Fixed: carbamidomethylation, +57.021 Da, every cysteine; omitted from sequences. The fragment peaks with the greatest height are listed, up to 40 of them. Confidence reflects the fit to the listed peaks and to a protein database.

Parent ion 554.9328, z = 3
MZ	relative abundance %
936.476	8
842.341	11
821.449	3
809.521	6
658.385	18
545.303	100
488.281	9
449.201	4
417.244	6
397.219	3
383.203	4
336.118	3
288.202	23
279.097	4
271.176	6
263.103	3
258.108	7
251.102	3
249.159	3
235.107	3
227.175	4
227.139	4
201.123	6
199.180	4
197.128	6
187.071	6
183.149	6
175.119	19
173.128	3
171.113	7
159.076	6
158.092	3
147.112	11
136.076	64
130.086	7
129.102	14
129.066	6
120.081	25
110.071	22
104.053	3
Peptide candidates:
- IGYDFMDYLGAELR, 0.50
- LGYDFMDYLGAELR, 0.50
Measured neutral mass: 1661.777 Da
Identified fragments (first sequence): immonium M = 104.053; immonium F = 120.081; int GA = 129.066; immonium Y = 136.076; y1-NH3 = 158.092; b2 = 171.113; y1 = 175.119; int DF-CO = 235.107; int YD-CO = 251.102; int GAE = 258.108; int DF = 263.103; y2-NH3 = 271.176; int YD = 279.097; y2 = 288.202; int GYD = 336.118; y3 = 417.244; b4 = 449.201; y4 = 488.281; y5 = 545.303; y6 = 658.385; y7 = 821.449; b7 = 842.341; y8 = 936.476

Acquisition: Recorded for this sample: organism: microbial mat metagenome (Epsilon- and Gammaproteobacteria); material: filamentous microbial biofilm; setting: shallow-water marine gas vent, about 3 m depth; extract: total protein, Laemmli buffer and urea, in-gel trypsin digest; method: label-free nanoLC-MS/MS, C18, Q Exactive HF, data-dependent acquisition. Digestion of the proteins employed trypsin.